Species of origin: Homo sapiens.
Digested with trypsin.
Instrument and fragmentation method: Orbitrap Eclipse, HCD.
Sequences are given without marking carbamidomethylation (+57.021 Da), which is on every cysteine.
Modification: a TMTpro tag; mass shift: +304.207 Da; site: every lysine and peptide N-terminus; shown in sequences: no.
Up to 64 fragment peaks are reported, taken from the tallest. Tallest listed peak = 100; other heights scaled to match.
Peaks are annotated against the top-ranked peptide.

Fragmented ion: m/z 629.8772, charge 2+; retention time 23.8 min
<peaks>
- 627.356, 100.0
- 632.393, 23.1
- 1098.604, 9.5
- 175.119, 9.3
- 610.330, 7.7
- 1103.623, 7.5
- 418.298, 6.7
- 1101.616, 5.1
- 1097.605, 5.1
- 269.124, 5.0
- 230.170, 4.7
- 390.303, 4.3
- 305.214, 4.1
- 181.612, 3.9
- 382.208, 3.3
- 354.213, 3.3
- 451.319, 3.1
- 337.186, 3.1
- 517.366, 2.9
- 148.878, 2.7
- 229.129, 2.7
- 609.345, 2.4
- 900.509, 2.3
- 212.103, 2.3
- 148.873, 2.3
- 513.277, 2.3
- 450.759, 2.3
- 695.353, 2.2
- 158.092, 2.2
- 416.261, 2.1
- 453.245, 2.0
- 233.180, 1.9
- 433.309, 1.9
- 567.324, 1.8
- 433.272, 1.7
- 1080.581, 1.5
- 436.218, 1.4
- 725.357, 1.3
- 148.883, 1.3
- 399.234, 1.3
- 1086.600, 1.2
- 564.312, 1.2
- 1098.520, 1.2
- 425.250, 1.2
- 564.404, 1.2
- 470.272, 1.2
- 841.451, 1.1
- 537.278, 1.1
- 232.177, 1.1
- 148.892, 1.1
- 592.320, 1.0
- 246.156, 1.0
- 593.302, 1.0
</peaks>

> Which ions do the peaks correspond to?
{"158.092": "y1-NH3", "175.119": "y1", "212.103": "internal PN", "229.129": "y2-NH3", "246.156": "y2", "269.124": "internal PNG", "305.214": "whole tag", "382.208": "internal PNGL", "390.303": "a1", "399.234": "y4-NH3", "416.261": "y4", "418.298": "b1", "453.245": "internal PNGLA", "513.277": "y5-NH3", "517.366": "b2", "610.330": "y6-NH3", "627.356": "y6", "632.393": "b3", "725.357": "y7-NH3", "841.451": "y8", "900.509": "b6"}

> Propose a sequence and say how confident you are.
IVDPNGLAR (confidence 99%)

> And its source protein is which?
Transcription factor ETV6 (ETV6, P41212), residues 370 to 378.

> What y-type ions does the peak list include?
y1, y2, y4, y6 and y8.